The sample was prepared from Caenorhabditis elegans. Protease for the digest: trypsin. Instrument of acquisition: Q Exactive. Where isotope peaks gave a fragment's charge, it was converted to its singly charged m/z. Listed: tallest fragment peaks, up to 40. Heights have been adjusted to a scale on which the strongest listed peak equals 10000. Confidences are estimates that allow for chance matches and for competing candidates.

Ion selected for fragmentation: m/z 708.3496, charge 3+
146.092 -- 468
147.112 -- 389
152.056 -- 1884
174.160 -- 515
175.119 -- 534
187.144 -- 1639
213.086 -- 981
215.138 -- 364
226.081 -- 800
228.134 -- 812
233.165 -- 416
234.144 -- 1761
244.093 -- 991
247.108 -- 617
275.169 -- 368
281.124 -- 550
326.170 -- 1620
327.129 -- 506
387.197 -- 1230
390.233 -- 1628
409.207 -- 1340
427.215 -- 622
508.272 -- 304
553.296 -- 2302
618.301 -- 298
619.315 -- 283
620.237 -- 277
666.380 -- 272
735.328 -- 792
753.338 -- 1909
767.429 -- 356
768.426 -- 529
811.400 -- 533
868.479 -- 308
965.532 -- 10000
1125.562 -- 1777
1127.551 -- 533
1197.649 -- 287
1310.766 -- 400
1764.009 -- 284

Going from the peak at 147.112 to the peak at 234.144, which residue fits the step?
gap=87.032; residue=serine (S); residue mass=87.032

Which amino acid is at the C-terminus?
Lysine, i.e. K.

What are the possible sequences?
ENTPDLTVQC[Carbamidomethyl]PTTIYGVSK
Certainty: 0.99
Alternative assignments: n/a

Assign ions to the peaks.
- 147.112: y1
- 187.144: internal LT-CO
- 213.086: internal PD
- 215.138: internal LT
- 226.081: b2-H2O
- 228.134: internal VQ
- 234.144: y2
- 244.093: b2
- 326.170: internal PDL
- 327.129: b3-H2O
- 390.233: y4
- 427.215: internal TPDL
- 553.296: y5
- 618.301: y11-H2O^2+
- 666.380: y6
- 753.338: b7-H2O
- 767.429: y7
- 868.479: y8
- 965.532: y9
- 1125.562: y10

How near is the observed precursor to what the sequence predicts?
The deviation from the calculated m/z of 708.3490 is +0.8 ppm.

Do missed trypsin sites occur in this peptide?
Missed sites: 0.